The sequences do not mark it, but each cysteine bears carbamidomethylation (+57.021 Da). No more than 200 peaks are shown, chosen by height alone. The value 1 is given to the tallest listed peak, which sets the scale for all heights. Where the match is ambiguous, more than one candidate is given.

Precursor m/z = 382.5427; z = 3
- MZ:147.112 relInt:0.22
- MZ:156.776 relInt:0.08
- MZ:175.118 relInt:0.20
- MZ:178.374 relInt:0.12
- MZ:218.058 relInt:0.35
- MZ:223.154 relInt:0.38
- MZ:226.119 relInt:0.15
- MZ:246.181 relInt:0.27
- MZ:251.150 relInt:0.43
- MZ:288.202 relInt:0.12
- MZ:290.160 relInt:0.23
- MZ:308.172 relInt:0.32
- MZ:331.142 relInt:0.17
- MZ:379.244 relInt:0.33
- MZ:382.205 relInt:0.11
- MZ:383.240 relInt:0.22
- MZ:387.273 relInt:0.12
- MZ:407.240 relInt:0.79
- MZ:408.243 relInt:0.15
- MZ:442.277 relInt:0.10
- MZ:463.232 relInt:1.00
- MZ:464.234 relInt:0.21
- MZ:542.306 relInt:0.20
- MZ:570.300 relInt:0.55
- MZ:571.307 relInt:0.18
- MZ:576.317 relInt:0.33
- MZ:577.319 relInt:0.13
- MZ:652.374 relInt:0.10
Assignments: y4 463.23; b4 407.24; b5 570.30; b2 251.15; a2 223.15; internal GC 218.06; a4 379.24; y5 576.32; b3 308.17; y2 246.18; b3-H2O 290.16; y1 147.11; y4 iso1 464.23; a5 542.31; b5 iso1 571.31; internal LGC 331.14; b4 iso1 408.24; y5 iso1 577.32
Assignment: HIGVYLGCVK
Est. probability: 0.99
Formula: C52H84N14O13S
Error: -0.0 ppm
Share of listed intensity explained: 82%
Residues the ladder does not order: H1-I2, G7-C8

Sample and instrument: Biological source: Arabidopsis thaliana. Cleaved with trypsin.